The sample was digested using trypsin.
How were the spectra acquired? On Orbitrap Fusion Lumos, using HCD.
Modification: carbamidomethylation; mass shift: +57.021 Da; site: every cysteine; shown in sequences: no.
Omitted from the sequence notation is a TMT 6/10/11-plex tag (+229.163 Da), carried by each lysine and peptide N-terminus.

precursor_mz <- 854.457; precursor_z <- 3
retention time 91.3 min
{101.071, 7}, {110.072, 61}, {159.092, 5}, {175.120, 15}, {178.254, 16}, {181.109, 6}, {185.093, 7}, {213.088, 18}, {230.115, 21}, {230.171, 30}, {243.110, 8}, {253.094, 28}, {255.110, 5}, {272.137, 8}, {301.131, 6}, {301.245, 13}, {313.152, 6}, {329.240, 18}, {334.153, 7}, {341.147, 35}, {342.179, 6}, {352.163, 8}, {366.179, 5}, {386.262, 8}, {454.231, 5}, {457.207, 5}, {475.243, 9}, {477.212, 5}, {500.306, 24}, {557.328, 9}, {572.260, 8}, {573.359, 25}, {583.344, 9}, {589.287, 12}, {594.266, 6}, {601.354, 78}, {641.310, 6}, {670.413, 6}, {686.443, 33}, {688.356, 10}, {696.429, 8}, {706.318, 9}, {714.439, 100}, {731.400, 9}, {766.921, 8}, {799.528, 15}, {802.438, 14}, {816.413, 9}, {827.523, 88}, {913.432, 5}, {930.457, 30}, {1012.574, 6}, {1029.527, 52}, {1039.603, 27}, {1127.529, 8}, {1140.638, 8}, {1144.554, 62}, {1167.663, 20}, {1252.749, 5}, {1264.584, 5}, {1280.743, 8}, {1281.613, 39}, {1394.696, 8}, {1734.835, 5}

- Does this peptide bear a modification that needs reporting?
  The answer is no.

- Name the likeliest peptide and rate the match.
  VGNTLLPDQIHDVNQVNWNR
Conf.: very strong, 99%
Runners-up: nothing close

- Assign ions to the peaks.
  y(1) 175.120
y(3) 475.243
y(4) 589.287
y(5) 688.356
y(6) 816.413
y(7) 930.457
y(8) 1029.527
y(9) 1144.554
y(10) 1281.613
y(10)++ 641.310
y(11) 1394.696
y(14) 1734.835
b(1) 329.240
b(2) 386.262
b(3) 500.306
b(4) 601.354
b(5) 714.439
b(6) 827.523
b(8) 1039.603
b(9) 1167.663
b(10) 1280.743
b(12)++ 766.921
y(2)-NH3 272.137
y(4)-NH3 572.260
y(7)-NH3 913.432
y(9)-NH3 1127.529
y(10)-NH3 1264.584
b(4)-H2O 583.344
b(5)-H2O 696.429
a(1) 301.245
a(4) 573.359
a(5) 686.443
a(6) 799.528
a(10) 1252.749
PD-CO internal 185.093
PD internal 213.088
NQ internal 243.110
HD internal 253.094
NW internal 301.131
PDQ internal 341.147
VNQ internal 342.179
HDV internal 352.163
IHD internal 366.179
LPDQ internal 454.231
DVNQ internal 457.207
PDQIHD internal 706.318
imm. Q 101.071
imm. H 110.072
imm. W 159.092
tag ion 230.171

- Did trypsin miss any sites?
  Count: 0.

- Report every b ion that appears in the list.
  b1, b2, b3, b4, b5, b6, b8, b9, b10 and b12.

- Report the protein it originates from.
  Glutamate racemase (murI, B8FVK7), residues 276 to 295.

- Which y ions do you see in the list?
  y1, y3, y4, y5, y6, y7, y8, y9, y10, y11 and y14.